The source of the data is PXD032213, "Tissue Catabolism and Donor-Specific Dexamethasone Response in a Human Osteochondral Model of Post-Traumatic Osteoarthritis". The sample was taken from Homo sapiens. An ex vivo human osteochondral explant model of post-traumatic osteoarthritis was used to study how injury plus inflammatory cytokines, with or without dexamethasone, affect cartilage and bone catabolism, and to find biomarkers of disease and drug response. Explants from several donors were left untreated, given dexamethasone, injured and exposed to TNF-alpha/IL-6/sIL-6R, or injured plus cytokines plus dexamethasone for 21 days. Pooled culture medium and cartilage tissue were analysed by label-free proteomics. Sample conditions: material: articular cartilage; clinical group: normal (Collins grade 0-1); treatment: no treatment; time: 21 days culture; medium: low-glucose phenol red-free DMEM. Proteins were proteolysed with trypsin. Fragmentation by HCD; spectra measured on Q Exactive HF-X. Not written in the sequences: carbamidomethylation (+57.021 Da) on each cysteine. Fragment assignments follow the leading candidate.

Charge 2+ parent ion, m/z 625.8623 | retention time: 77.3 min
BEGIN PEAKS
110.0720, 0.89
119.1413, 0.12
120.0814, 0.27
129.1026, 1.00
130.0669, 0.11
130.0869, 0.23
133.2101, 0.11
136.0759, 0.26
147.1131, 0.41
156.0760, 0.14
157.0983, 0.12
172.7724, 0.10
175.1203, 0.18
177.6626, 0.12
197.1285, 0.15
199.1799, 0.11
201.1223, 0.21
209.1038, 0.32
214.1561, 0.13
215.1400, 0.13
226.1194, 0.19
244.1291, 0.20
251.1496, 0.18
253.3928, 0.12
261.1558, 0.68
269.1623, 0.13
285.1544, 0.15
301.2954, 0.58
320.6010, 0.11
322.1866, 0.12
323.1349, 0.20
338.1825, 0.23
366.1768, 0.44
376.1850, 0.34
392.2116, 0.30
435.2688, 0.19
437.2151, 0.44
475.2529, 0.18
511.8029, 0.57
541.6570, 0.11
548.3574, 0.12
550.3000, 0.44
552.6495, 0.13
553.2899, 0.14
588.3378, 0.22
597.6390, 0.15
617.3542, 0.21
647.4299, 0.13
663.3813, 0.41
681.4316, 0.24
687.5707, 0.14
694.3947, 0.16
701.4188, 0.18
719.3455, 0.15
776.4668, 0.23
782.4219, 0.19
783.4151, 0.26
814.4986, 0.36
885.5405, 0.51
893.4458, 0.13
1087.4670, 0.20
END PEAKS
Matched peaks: y1+ +K = 147.11 | y2+ +N = 261.16 | y3+ +N[+0.9840] = 376.19 | y4+ +V = 475.25 | y5+ +L = 588.34 | y6+ +I = 701.42 | y7+ +L = 814.50 | y8+ +A = 885.54 | y9++ +H = 511.80 | b3+ +N[+0.9840]LH = 366.18 | b4+ +A = 437.22 | b5+ +L = 550.30 | b6+ +I = 663.38 | b7+ +L = 776.47 | y1-H2O+ = 129.10 | y1-NH3+ = 130.09 | y2-NH3+ = 244.13 | a2+ = 201.12 | a3+ = 338.18 | HA internal = 209.10 | LH internal = 251.15 | LHA internal = 322.19 | LHAL internal = 435.27 | Imm-H = 110.07
ID: N[+0.9840]LHALILVN[+0.9840]NK (confidence 90%); alternatively N[+0.9840]LHALILVNN[+0.9840]K (confidence 5%)
The site of the modification is ambiguous.
PTMs: deamidation on N1 and deamidation on N9
Calculated mass: 1249.7030 Da
Matched intensity: 59%
Backbone bonds with an ion: 9 of 10
Organism: Homo sapiens
Neutral mass: 1249.710 Da
Order not fixed by the main ion series: N1-L2